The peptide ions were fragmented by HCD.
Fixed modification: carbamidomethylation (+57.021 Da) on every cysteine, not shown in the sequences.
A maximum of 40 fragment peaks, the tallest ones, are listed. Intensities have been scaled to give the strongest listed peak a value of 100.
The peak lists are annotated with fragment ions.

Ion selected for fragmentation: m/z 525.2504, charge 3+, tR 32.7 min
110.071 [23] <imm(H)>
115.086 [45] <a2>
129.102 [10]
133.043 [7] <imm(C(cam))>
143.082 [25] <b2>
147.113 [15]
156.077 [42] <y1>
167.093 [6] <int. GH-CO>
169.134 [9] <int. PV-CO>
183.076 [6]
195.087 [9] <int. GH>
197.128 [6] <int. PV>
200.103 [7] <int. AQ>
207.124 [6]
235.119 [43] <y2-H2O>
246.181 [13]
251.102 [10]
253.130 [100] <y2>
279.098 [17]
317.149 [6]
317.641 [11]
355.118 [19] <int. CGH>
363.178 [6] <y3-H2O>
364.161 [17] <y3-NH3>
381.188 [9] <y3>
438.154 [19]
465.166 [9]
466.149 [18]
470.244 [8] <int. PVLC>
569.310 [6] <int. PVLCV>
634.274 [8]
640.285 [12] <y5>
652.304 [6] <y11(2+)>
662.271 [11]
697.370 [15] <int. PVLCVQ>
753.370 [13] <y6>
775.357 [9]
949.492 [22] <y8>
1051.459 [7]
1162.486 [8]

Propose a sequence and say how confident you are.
{"AAQCGHPVLCVQPH": "99%"}

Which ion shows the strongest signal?
m/z 253.130 is due to y2, that is, the last 2 residues (PH), charge 1+.

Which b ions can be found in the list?
b2.

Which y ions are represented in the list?
y1, y2, y3, y5, y6, y8 and y11.

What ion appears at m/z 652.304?
Identity of m/z 652.304: y11(2+) - the last 11 residues (CGHPVLCVQPH), charge 2+.